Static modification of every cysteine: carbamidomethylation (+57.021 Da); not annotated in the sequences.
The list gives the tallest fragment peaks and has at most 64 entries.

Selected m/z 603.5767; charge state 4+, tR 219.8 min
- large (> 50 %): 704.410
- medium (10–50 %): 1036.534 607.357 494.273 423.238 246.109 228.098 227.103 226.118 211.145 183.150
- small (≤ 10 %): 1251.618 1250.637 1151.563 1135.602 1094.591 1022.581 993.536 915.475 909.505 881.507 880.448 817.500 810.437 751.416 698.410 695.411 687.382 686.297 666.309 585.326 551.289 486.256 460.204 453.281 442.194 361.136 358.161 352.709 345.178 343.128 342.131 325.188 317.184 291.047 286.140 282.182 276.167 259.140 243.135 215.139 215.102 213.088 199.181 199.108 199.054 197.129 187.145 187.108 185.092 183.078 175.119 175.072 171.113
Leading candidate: SSAVDPEPQVKLEDVLPLAFTR
Confidence in the match: 0.99
Molecular formula: C108H175N27O35 | Intensity explained: 80% | Cleavages seen: 12 of 21 | Protein's organism: Homo sapiens | Measured neutral mass: 2410.278 Da | Residues the ladder does not order: P6-E7, P8-V15
Interpreted peaks: 704.41 -> y6 | 494.27 -> y4 | 228.10 -> b3-18 | 183.15 -> internal LP-28 | 607.36 -> y5 | 246.11 -> b3 | 211.15 -> internal LP | 423.24 -> y3 | 227.10 -> internal PE | 226.12 -> internal PQ | 460.20 -> b5 | 175.12 -> y1 | 286.14 -> internal AVD | 352.71 -> y6^2+ | 317.18 -> a4 | 345.18 -> b4 | 199.11 -> internal PE-28 | 282.18 -> internal PLA | 325.19 -> internal PQV | 175.07 -> b2 | 171.11 -> internal AV | 342.13 -> internal DPE | 442.19 -> b5-18 | 259.14 -> y2-17 | 215.10 -> internal VD | 215.14 -> internal LE-28 | 817.50 -> y7 | 453.28 -> internal PQVK | 276.17 -> y2 | 185.09 -> internal DP-28 | 687.38 -> y6-17 | 358.16 -> internal LED | 187.11 -> internal VD-28 | 686.30 -> b7 | 213.09 -> internal DP | 486.26 -> internal KLED | 243.14 -> internal LE | 695.41 -> internal PQVKLE

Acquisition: Source species: Homo sapiens. Sample details: material: cell line; strain: CAOV3. Proteins were digested with trypsin. Frag. method: HCD.